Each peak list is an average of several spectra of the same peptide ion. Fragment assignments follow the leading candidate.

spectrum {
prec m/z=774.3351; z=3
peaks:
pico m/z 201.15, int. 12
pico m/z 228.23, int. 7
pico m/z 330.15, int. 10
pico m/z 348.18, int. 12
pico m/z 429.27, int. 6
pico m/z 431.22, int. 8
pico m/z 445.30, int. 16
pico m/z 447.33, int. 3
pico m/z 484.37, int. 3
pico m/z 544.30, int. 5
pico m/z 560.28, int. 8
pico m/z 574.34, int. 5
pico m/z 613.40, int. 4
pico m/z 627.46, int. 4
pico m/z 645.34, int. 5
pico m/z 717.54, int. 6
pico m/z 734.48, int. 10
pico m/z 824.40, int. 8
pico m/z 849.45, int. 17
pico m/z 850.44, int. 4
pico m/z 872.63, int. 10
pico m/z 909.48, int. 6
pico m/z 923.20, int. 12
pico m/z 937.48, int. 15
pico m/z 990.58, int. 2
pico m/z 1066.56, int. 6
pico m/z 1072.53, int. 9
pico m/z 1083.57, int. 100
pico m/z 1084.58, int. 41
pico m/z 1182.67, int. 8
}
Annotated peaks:
| m/z | ion |
|---|---|
| 330.15 | b3-H2O |
| 348.18 | b3 |
| 445.30 | y4 |
| 560.28 | y5 or b5-H2O |
| 627.46 | y12++ |
| 717.54 | y7-NH3 |
| 734.48 | y7 |
| 849.45 | y8 |
| 850.44 | y8 iso1 |
| 872.63 | y16++ or b16-H2O++ |
| 923.20 | y17++ |
| 1066.56 | y10-NH3 |
| 1083.57 | y10 |
| 1084.58 | y10 iso1 |
| 1182.67 | y11 |
Proposed peptide: MDTETMETEAVPHDSSDANIK (confidence 0.99)
Modifications: none | Chemical formula: C93H149N25O40S2 | Calculated monoisotopic mass: 2319.9835 Da | Matched intensity: 73% | Stretches of unproven order: M1-T3, T5-E9, P12-H13, S15-D17, A18-K21

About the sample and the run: The sample derives from Zea mays. Fragmentation type: HCD. Fragments were measured at unit resolution, so match them within 0.5 m/z.